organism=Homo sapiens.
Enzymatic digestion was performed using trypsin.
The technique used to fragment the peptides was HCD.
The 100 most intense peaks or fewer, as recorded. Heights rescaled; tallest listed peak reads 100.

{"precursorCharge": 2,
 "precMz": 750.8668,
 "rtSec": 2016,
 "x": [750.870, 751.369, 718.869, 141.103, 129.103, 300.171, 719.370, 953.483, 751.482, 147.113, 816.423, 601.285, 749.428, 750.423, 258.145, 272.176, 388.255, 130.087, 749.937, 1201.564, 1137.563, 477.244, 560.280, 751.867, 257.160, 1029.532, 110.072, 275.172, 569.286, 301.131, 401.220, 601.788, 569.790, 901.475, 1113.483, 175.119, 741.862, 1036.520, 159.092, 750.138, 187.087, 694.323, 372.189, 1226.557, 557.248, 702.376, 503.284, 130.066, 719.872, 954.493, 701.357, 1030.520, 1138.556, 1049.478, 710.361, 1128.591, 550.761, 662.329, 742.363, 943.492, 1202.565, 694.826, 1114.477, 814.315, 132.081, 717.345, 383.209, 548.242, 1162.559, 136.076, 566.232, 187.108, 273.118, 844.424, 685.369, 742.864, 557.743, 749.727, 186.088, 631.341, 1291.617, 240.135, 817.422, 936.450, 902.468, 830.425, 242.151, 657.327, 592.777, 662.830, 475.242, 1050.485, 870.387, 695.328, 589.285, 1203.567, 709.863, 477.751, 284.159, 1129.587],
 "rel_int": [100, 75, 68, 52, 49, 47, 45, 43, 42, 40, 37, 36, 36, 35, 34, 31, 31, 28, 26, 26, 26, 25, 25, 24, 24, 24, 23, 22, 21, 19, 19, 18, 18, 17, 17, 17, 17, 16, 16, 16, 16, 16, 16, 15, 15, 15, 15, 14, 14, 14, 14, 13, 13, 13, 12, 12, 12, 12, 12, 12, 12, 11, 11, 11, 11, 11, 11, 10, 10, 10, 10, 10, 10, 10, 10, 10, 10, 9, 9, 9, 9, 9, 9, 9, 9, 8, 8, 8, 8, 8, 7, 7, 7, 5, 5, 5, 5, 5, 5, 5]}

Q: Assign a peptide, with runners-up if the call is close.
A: LWTM[Oxidation]HNAQDLQK (confident, 99%)

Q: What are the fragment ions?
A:
110.072 → H immonium
129.103 → y1-H2O
130.087 → y1-NH3
147.113 → y1
159.092 → W immonium
186.088 → int NA
242.151 → int LQ
257.160 → y2-H2O
258.145 → y2-NH3
272.176 → a2
275.172 → y2
300.171 → b2
383.209 → b3-H2O
388.255 → y3
401.220 → b3
477.244 → y8^2
503.284 → y4
548.242 → b9-H2O^2
550.761 → y9^2
557.248 → b9^2
569.286 → y10-CH4SO^2
569.790 → y10-CH4SO^2 13C
592.777 → y10-NH3^2
601.285 → y10^2
601.788 → y10^2 13C
631.341 → y5
662.329 → y11-CH4SO^2
662.830 → y11-CH4SO^2 13C
694.323 → y11^2
694.826 → y11^2 13C
695.328 → y11^2 13C2
702.376 → y6
718.869 → p-CH4SO^2
719.370 → p-CH4SO^2 13C
719.872 → p-CH4SO^2 13C2
741.862 → p-H2O^2
742.363 → p-H2O^2 13C
742.864 → p-H2O^2 13C2
750.870 → p^2
751.369 → p^2 13C
751.867 → p^2 13C2
816.423 → y7
817.422 → y7 13C
870.387 → b7
936.450 → y8-NH3
953.483 → y8
954.493 → y8 13C
1036.520 → y9-CH4SO
1049.478 → b9-CH4SO
1050.485 → b9-CH4SO 13C
1113.483 → b9
1114.477 → b9 13C
1137.563 → y10-CH4SO
1162.559 → b10-CH4SO
1201.564 → y10
1202.565 → y10 13C
1203.567 → y10 13C2
1226.557 → b10
Likely interfering peptide: VSGQVQALQNHYR (2+), giving y1 175.119, b2 187.108, b4 372.189, y3 475.242, y4 589.285, y5 717.345, y6 830.425, y9 1128.591